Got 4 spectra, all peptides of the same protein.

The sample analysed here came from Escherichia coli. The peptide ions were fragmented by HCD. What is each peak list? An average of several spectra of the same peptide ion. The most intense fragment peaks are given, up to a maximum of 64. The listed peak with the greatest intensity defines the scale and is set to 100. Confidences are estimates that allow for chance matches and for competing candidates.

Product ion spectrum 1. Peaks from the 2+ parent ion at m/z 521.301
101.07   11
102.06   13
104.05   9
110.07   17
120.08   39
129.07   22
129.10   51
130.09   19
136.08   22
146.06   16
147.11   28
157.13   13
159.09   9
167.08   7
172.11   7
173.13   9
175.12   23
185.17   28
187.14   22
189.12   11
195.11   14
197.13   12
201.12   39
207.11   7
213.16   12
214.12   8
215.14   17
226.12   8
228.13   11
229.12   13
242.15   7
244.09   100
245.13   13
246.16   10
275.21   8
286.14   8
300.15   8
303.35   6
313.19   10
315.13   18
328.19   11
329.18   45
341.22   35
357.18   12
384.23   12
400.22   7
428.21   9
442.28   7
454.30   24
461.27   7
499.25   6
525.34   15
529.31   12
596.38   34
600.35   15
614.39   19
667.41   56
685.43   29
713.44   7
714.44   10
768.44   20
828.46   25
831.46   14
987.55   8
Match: AGDIAAAIGLK[Acetyl], 99%
Peak identities:
mz,ion
101.07,a2
129.07,b2
189.12,y1
244.09,b3
329.18,a4
341.22,y3-H2O
357.18,b4
400.22,a5
428.21,b5
454.30,y4-H2O
499.25,b6
614.39,y6
685.43,y7

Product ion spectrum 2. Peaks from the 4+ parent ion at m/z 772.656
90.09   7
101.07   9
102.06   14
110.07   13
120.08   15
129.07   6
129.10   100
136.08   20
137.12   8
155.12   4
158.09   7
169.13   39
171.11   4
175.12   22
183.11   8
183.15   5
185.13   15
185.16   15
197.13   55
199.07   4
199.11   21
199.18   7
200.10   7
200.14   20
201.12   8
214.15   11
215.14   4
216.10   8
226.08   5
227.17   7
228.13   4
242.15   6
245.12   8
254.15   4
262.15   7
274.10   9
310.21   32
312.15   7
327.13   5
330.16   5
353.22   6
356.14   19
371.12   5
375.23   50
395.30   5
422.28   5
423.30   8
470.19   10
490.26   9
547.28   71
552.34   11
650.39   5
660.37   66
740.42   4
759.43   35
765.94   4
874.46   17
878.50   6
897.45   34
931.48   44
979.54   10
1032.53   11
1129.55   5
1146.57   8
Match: PVLLEPIMK[Label:13C(6)15N(2)]VEVETPEENTGDVIGDLSR, 99%
Peak identities:
mz,ion
102.06,E immonium
158.09,y1-NH3
169.13,a2
171.11,int IG
175.12,y1
183.11,int LS-H2O
197.13,b2
199.11,int TP
199.18,int LL-CO
201.12,int LS
216.10,int NT
227.17,int LL
245.12,y2-NH3
262.15,y2
274.10,int TGD
310.21,b3
312.15,int VET-H2O
330.16,int VET
356.14,int PEE
375.23,y3
395.30,a4
423.30,b4
470.19,int PEEN
490.26,y4
547.28,y5
552.34,b5
660.37,y6
759.43,y7
874.46,y8
931.48,y9
1032.53,y10
1129.55,y11-NH3
1146.57,y11

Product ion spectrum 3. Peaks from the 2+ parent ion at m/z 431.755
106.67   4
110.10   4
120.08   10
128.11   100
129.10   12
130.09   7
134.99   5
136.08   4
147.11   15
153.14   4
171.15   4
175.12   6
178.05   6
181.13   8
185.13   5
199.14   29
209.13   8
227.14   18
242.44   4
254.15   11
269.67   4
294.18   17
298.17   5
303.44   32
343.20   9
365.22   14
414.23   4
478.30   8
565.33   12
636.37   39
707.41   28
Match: [Acetyl]-LAASIAFK, 99%
Peak identities:
mz,ion
120.08,F immonium
128.11,a1
129.10,y1-H2O
130.09,y1-NH3
147.11,y1
185.13,int IA
199.14,a2
209.13,b2-H2O
227.14,b2
294.18,y2
298.17,b3
343.20,int AASI
365.22,y3
478.30,y4
565.33,y5
636.37,y6
707.41,y7

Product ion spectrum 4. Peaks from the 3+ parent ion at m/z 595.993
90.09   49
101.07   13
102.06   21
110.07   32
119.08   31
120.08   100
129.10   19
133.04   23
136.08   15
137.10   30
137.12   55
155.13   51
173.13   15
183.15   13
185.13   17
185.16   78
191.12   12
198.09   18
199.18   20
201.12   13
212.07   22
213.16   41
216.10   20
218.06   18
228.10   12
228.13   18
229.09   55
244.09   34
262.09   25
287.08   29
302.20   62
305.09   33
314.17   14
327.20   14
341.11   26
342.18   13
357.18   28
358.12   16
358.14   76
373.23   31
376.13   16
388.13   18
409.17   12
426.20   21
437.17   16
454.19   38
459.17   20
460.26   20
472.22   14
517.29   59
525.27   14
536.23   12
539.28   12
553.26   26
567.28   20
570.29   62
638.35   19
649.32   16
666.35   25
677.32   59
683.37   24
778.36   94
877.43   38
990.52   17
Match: VLNNEIILVTC[Carbamidomethyl]GSAFK[Label:13C(6)15N(2)], 99%
Peak identities:
mz,ion
102.06,E immonium
120.08,F immonium
133.04,C(cam) immonium
137.12,y1-H2O
155.13,y1
173.13,int VT-CO
185.16,a2
198.09,int GSA-H2O
201.12,int VT
213.16,b2
216.10,int GSA
218.06,int C[Carbamidomethyl]G
228.13,int LN
229.09,int NN
244.09,int NE
262.09,int TC[Carbamidomethyl]
287.08,int C[Carbamidomethyl]GS-H2O
302.20,y2
305.09,int C[Carbamidomethyl]GS
327.20,b3
342.18,int LNN
357.18,int NEI
358.14,int NNE
373.23,y3
376.13,int C[Carbamidomethyl]GSA
460.26,y4
517.29,y5
553.26,b5-NH3
570.29,b5
666.35,b6-NH3
677.32,y6
683.37,b6
778.36,y7
877.43,y8
990.52,y9

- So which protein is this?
  Elongation factor G (fusA, P0A6M8).

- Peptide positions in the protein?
  VLNNEIILVTCGSAFK (256-271), AGDIAAAIGLK (379-389), LAASIAFK (595-602), PVLLEPIMKVEVETPEENTGDVIGDLSR (610-637).

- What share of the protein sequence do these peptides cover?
  63/704 residues (9%).